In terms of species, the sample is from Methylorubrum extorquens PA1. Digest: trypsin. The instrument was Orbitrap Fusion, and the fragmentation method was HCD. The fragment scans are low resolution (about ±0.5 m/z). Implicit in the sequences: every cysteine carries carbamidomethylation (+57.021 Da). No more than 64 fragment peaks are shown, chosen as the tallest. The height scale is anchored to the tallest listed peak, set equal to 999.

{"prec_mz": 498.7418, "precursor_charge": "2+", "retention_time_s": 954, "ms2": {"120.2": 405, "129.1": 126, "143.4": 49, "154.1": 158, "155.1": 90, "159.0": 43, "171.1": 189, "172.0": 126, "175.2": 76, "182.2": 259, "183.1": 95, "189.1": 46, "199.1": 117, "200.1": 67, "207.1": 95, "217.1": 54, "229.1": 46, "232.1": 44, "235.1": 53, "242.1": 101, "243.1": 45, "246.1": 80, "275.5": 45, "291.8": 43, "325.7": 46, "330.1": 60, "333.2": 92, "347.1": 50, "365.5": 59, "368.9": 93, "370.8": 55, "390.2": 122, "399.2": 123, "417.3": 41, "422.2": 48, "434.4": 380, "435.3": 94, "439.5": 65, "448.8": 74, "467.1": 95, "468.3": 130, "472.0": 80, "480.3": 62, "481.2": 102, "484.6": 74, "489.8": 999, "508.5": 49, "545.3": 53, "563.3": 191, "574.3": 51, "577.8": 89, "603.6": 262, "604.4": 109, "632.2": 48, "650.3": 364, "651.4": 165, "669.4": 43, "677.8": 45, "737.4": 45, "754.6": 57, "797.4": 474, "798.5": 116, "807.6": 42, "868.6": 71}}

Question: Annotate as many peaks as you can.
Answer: 175.2 [y1 +R], 246.1 [y2 +A], 333.2 [y3 +S], 434.4 [y4 +T], 650.3 [y6 +SE], 325.7 [y6²⁺], 797.4 [y7 +F], 399.2 [y7²⁺], 868.6 [y8 +A], 200.1 [b2 +QA], 347.1 [b3 +F], 229.1 [y2-NH3], 632.2 [y6-H2O], 182.2 [b2-H2O], 330.1 [b3-NH3], 563.3 [y5 or b5], 489.8 [precursor-H2O²⁺], 120.2 [Imm-F], 435.3 [y4 isotope], 651.4 [y6 isotope], 798.5 [y7 isotope]

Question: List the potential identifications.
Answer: QAFSETSAR (99%)

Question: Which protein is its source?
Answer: GAF domain-containing protein (KEC54_22925, A0AAX3WCP7), residues 715 to 723; the same sequence is also encoded elsewhere (other genes: 1).

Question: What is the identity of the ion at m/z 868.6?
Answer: The signal at m/z 868.6 corresponds to y8, namely the last 8 residues (AFSETSAR), charge 1+.

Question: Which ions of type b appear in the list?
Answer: b2 and b3.

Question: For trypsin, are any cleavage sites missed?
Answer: The peptide contains none.